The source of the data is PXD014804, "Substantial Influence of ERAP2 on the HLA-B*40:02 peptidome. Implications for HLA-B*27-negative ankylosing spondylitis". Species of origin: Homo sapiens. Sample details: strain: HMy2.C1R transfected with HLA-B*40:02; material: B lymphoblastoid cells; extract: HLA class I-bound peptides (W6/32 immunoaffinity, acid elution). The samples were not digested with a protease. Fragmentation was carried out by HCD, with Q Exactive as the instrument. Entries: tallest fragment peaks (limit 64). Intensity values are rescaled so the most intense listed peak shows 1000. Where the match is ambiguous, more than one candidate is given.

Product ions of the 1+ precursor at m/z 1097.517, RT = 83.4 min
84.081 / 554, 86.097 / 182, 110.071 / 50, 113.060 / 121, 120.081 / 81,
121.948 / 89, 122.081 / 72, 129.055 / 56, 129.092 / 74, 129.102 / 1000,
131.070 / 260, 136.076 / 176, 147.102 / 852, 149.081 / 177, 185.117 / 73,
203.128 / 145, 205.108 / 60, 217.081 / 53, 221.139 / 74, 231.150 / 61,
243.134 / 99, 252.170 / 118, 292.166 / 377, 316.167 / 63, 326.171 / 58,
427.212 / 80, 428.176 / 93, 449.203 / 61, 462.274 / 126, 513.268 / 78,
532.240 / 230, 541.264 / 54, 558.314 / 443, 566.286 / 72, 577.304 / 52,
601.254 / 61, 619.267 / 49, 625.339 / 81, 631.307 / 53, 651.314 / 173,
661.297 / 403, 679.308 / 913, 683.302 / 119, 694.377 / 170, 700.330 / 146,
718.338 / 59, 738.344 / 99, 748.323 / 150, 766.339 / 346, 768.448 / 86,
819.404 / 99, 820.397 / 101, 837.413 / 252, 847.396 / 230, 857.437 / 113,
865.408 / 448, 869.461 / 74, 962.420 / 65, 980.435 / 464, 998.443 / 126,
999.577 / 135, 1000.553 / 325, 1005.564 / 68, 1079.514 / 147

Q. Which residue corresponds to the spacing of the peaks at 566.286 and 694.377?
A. Gap of 128.091 observed, consistent with residue mass 128.095 for lysine (K).

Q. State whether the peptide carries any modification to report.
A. Yes. To report: cyclisation to pyroglutamate on the N-terminus.

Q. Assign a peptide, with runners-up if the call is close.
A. (pyro)-QEYKFSVDV
Assignment confidence: almost certain, 99%

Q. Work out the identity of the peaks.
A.
b5 679.308
immonium K-NH3 84.081
b8 980.435
b7 865.408
b5-H2O 661.297
b6 766.339
a7 837.413
b7-H2O 847.396
b4 532.240
immonium Y 136.076
a5 651.314
y6 694.377
b6-H2O 748.323
KFSV internal 462.274
y7 857.437
a6 738.344
immonium F 120.081
y5 566.286
b8-H2O 962.420
FSVD internal 449.203

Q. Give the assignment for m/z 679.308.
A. m/z 679.308 = b5; the first 5 residues (QEYKF), charge 1+.

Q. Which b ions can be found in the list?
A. b4, b5, b6, b7 and b8.